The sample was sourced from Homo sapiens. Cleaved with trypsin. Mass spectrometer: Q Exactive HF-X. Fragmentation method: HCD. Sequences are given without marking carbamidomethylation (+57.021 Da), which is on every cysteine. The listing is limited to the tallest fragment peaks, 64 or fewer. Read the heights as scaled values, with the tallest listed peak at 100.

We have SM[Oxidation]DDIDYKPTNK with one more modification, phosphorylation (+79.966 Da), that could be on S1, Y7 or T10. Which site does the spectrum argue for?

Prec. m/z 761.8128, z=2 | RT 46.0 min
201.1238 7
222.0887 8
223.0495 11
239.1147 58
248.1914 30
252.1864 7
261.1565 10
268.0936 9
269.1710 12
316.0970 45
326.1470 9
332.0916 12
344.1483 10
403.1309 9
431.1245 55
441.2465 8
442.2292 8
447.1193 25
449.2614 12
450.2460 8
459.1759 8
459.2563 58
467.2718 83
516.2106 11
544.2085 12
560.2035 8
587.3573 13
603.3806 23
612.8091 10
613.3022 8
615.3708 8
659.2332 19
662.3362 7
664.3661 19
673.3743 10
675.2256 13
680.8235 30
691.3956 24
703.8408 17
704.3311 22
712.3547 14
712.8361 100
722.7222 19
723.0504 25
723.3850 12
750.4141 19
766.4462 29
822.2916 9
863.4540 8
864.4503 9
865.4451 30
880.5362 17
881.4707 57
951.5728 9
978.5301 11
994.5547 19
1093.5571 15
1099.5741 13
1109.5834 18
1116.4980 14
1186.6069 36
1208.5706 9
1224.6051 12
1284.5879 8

Agreement with y6 at 750.4141, y7 at 865.4451 and y9 at 1093.5571 is found for S1 but not for Y7. Placement on S1 fits y4 at 459.2563, y6 at 750.4141 and y7 at 865.4451; placement on T10 does not. The residue carrying it is S1: S[Phospho]M[Oxidation]DDIDYKPTNK.

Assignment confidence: 0.99
Fragment ions: y2 261.16, b3-H3PO4 332.09, y4-H2O 441.25, y4-NH3 442.23, b4-H3PO4 447.12, y4 459.26, b5-H3PO4 560.20, y5 587.36, b6-H3PO4 675.23, y6 750.41, y7 865.45, y8 978.53, y9 1093.56, y10 1208.57